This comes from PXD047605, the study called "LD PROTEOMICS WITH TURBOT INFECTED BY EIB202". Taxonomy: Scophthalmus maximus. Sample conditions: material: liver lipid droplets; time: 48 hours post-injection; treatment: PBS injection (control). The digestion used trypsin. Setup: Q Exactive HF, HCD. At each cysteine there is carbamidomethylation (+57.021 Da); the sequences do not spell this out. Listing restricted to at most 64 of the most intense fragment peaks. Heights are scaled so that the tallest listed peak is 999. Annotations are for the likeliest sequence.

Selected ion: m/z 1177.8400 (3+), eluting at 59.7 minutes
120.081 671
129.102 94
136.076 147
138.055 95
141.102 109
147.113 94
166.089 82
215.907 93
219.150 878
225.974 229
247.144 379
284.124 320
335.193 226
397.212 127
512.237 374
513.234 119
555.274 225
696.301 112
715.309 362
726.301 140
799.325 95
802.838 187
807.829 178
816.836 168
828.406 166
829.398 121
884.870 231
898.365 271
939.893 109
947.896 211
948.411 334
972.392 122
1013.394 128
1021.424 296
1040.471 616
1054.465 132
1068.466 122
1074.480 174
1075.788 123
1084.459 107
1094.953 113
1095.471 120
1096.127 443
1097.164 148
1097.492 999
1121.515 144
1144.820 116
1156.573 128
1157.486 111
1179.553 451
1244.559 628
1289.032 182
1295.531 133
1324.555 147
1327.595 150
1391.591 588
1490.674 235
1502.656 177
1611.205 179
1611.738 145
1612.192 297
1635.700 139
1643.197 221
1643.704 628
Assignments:
m/z 120.081: imm F
m/z 129.102: y1-18
m/z 136.076: imm Y
m/z 147.113: y1
m/z 219.150: a2
m/z 247.144: b2
m/z 284.124: int(PAD)
m/z 335.193: y3
m/z 512.237: int(PADLD)
m/z 513.234: int(SYYV)
m/z 555.274: y5
m/z 696.301: y12^2+
m/z 715.309: y6
m/z 828.406: y7
m/z 939.893: b17^2+
m/z 1021.424: b18^2+
m/z 1040.471: y9
m/z 1054.465: b10-17
m/z 1097.492: y10
m/z 1144.820: y30^3+
m/z 1157.486: y20^2+
m/z 1244.559: y11
m/z 1327.595: y12-64
m/z 1391.591: y12
m/z 1490.674: y13
m/z 1635.700: y14-18
m/z 1643.197: y29^2+
m/z 1643.704: y29^2+ iso1
Possible peptides:
* VFPADLDQANM(+15.99)HGESSYYVM(+15.99)FGPDICGYSTK, 0.90
Mods: oxidation on M11 and oxidation on M20
Chemical formula: C155H223N37O52S3
Calculated monoisotopic mass: 3530.5105 Da
Explained intensity: 59%
Bonds covered: 14 of 30
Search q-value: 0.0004
Residues whose order the peaks leave open: P3-M11, H12-Y17, P23-D24, G27-Y28, S29-T30